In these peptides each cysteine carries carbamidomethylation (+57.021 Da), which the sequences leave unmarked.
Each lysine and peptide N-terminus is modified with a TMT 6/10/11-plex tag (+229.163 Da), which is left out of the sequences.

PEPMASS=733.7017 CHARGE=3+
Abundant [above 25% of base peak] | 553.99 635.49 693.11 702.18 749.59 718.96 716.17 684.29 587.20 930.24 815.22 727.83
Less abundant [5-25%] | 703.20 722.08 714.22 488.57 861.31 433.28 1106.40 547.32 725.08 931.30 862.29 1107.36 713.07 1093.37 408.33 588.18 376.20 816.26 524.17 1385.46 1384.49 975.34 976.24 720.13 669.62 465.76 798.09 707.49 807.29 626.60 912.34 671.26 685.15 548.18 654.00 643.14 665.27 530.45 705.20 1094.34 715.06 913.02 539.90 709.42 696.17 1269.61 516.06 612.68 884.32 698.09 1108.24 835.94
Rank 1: no confident match
Observed mass: 2198.083 Da

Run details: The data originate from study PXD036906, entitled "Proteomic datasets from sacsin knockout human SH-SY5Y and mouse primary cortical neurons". Species sampled: Mus musculus. The digest was prepared with trypsin. The data were collected using CID fragmentation. Fragment masses are of low resolution, good to about 0.5 m/z.